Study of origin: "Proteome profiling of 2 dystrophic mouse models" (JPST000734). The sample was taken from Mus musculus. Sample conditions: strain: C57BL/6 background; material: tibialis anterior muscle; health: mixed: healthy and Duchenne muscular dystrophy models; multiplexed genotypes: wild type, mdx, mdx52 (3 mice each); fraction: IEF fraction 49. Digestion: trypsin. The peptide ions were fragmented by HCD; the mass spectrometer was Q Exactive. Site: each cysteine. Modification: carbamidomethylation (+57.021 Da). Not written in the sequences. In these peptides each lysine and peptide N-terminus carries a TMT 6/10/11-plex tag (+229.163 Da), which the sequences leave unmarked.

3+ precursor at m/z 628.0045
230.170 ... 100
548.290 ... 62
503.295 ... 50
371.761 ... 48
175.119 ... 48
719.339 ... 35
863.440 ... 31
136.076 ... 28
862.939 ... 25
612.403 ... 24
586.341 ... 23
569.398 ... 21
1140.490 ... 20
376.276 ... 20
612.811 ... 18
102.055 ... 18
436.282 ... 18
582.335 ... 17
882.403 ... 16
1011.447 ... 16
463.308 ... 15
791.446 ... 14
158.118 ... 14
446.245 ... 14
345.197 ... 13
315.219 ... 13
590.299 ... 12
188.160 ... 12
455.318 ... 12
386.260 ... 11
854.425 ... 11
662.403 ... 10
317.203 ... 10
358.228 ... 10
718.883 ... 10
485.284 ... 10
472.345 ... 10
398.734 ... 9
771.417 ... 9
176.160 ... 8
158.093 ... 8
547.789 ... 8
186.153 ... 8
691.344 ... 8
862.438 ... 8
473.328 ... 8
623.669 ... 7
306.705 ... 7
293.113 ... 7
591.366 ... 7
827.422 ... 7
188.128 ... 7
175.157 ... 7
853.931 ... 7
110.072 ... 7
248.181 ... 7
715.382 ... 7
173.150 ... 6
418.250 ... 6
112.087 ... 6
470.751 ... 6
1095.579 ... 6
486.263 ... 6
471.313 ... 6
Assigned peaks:
175.119 → y1
315.219 → y3(2+)
371.761 → y4(2+)
436.282 → y5(2+)
582.335 → y7(2+)
718.883 → y10(2+)
317.203 → b1
446.245 → b2
590.299 → b4
719.339 → b5
882.403 → b6
1011.447 → b7
1140.490 → b8
158.093 → y1-17
612.403 → y3-17
306.705 → y3-17(2+)
418.250 → a2
691.344 → a5
102.055 → imm. E
112.087 → imm. R-17
136.076 → imm. Y
230.170 → tag ion
Rank 1: SEGSEYEEIPKR 50%; SEGSEYEELPKR 50%
I/L variants: identical fragment masses.
Measured neutral mass: 1880.992 Da